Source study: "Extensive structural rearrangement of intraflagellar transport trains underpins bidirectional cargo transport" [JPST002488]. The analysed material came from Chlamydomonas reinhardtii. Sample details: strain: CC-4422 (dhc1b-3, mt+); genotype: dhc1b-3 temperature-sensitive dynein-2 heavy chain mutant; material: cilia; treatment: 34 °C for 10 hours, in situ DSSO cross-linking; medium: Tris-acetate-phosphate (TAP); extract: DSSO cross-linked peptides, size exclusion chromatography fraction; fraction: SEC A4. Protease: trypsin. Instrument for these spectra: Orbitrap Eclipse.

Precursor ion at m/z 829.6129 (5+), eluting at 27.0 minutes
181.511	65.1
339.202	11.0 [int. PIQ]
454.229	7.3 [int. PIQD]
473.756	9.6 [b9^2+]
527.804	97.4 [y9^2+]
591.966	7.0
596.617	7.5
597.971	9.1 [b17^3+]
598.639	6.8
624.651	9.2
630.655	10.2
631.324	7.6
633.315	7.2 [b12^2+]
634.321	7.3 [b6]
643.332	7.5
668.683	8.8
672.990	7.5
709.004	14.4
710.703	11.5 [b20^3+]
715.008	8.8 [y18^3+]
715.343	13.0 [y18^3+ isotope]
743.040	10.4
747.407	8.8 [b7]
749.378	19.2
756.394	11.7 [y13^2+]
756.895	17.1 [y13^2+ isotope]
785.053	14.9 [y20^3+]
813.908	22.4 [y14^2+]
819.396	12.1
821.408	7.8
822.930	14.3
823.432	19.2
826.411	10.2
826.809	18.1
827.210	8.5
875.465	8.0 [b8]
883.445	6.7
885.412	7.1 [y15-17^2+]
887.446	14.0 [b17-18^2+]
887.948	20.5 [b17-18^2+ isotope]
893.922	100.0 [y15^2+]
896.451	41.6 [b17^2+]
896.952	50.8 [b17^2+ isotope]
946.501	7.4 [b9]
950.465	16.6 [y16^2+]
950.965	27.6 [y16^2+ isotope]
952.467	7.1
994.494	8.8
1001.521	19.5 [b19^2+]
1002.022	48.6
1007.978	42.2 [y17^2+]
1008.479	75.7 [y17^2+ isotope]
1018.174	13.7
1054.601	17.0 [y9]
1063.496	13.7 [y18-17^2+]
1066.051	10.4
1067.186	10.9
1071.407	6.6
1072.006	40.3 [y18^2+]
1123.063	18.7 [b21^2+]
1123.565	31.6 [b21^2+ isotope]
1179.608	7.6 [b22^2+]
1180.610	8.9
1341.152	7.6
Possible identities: {"KMTTTALQAM[Oxidation]ATAKPETPIQDIC[Carbamidomethyl]DNLDDPRDVEIVAR": "90%"}
Modified residues: oxidation on M10 and carbamidomethylation on C23
Chemical formula: C173H291N49O62S3
Precursor mass error: -0.1 ppm
Bond coverage: 13 of 36
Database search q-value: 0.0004
From protein: TmcB/TmcC TPR repeats domain-containing protein (CHLRE_01g004157v5, A0A2K3E4W9)
Protein positions: 369-405
Residues whose order the peaks leave open: K1-A6, M10-T12, A13-T17, P18-I19, N25-D28, P29-R37